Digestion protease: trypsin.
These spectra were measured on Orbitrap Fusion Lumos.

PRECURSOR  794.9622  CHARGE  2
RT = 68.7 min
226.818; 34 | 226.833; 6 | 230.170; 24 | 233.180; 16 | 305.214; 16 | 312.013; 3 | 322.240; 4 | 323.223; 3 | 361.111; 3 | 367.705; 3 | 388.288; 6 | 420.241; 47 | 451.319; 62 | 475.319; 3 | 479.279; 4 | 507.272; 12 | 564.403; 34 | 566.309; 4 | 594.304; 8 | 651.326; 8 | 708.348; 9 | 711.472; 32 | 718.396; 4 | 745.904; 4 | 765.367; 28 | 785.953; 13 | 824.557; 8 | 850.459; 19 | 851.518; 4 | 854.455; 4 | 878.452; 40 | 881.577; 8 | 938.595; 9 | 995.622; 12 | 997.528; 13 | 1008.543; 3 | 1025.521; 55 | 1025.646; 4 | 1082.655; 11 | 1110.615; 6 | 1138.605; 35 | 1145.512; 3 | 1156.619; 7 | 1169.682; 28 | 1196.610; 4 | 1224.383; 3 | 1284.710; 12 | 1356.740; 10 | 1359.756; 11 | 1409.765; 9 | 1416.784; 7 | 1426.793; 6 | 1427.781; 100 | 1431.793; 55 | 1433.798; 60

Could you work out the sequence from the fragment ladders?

Precursor m/z = 794.9622, charge = 2+, neutral mass = 1587.910 Da.

We read the y series from the C-terminus, starting from water plus a proton (19.018):
y1 451.319: +432.301 = K(+304.21)
y2 564.403: +113.084 = L/I
y3 711.472: +147.069 = F
y4 824.557: +113.085 = L/I
y5 881.577: +57.020 = G
y6 938.595: +57.018 = G
y7 995.622: +57.027 = G
y8 1082.655: +87.033 = S
y9 1169.682: +87.027 = S
Taking the last y ion from MH+ leaves 419.24 = D with the terminal +304.21

b series (read from the N-terminus; start 1.007, a proton):
b1 420.241: +419.234 = D with the terminal +304.21
b2 507.272: +87.031 = S
b3 594.304: +87.032 = S
b4 651.326: +57.022 = G
b5 708.348: +57.022 = G
b6 765.367: +57.019 = G
b7 878.452: +113.085 = L/I
b8 1025.521: +147.069 = F
b9 1138.605: +113.084 = L/I
Remaining mass between the last b ion and MH+ - H2O: 432.30 = K(+304.21)

The matched peptide is (tmtpro)-DSSGGGLFLK(tmtpro), calculated mass 1587.912 Da. Note that the steps do not separate L from I.

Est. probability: 0.99
What each peak is:
  451.319 y1
  564.403 y2
  711.472 y3
  824.557 y4
  881.577 y5
  938.595 y6
  995.622 y7
  1082.655 y8
  1169.682 y9
  420.241 b1
  507.272 b2
  594.304 b3
  651.326 b4
  708.348 b5
  765.367 b6
  878.452 b7
  1025.521 b8
  1138.605 b9
  479.279 a2
  566.309 a3
  850.459 a7
  997.528 a8
  1110.615 a9
  785.953 precursor-H2O²⁺
  305.214 intact tag